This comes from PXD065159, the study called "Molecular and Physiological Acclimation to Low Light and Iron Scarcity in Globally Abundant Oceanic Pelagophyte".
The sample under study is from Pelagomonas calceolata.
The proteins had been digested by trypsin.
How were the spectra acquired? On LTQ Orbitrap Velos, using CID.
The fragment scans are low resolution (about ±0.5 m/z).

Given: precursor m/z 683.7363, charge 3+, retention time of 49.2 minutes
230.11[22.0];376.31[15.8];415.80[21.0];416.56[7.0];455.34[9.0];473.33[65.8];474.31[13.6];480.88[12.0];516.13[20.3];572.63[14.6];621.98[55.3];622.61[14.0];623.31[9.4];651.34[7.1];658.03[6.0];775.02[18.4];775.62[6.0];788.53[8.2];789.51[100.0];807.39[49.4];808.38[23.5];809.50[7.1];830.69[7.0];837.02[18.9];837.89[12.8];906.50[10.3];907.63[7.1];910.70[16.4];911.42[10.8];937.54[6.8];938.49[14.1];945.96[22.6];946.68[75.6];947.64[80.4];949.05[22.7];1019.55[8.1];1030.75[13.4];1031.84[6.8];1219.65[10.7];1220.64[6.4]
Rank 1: (tmt)-FGGSNDVLAEK(tmt)PK(tmt) (high)
Chemical formula: C84[13C]12H156N19[15N]3O26; Calculated monoisotopic mass: 2048.1875 Da; Precursor mass error: -0.2 ppm; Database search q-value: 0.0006; From protein: Uncharacterized protein (PECAL_1P19270, A0A8J2WXH3); Protein's organism: Pelagomonas calceolata; Neutral mass: 2048.187 Da
Identified fragments: 473.33 (y2), 621.98 (y7++), 807.39 (b6), 808.38 (b6 isotope), 415.80 (y3++), 516.13 (y5++), 837.02 (y12++), 376.31 (y1), 572.63 (y6++), 474.31 (y2 isotope), 1030.75 (y5), 1219.65 (b10), 906.50 (b7), 455.34 (y2-H2O), 1019.55 (b8), 907.63 (b7 isotope), 830.69 (y3), 1031.84 (y5 isotope), 1220.64 (b10 isotope)